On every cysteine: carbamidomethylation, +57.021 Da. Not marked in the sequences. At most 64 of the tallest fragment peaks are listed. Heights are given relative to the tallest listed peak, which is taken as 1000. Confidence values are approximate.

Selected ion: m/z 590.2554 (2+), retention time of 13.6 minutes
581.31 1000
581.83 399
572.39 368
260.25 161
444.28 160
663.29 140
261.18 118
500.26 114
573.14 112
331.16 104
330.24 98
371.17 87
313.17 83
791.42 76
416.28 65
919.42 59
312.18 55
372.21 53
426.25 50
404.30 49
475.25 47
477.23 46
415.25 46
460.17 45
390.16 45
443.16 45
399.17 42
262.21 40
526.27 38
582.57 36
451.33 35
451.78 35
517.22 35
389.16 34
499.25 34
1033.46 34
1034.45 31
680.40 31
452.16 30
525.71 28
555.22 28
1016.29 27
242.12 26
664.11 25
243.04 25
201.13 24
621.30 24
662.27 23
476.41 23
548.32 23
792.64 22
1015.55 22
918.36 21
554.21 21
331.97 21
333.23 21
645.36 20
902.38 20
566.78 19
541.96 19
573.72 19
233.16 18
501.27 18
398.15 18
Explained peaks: [(233.16, "a2"), (371.17, "b3-H2O"), (389.16, "b3"), (399.17, "y3"), (499.25, "b4-H2O"), (500.26, "y4"), (501.27, "y4 M+1"), (517.22, "b4"), (525.71, "y8 2+"), (581.31, "parent-H2O 2+"), (645.36, "y5-H2O"), (662.27, "b5-H2O"), (663.29, "y5"), (664.11, "y5 M+1"), (680.40, "b5"), (791.42, "y6"), (902.38, "y7-NH3"), (918.36, "b7"), (919.42, "y7"), (1016.29, "b8-NH3")]
Candidates:
#1 EMQQYTHDK (0.99)
PTMs: none
Molecular formula: C49H74N14O18S
Calculated monoisotopic mass: 1178.5026 Da
Backbone bonds with an ion: 7 of 8
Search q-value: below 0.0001
Organism: Prymnesium parvum
Measured neutral mass: 1178.496 Da
Order not shown by the fragments: D8-K9

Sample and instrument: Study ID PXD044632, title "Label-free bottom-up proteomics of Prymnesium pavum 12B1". Sampled organism(s): Prymnesium parvum. Sample conditions: strain: 12B1; material: lyophilized cell pellet; extract: tryptic peptides (urea/SDS lysate). Digestion: trypsin. Mass spectrometer: Orbitrap Fusion. Fragmentation method: CID. Fragments were measured at unit resolution, so match them within 0.5 m/z.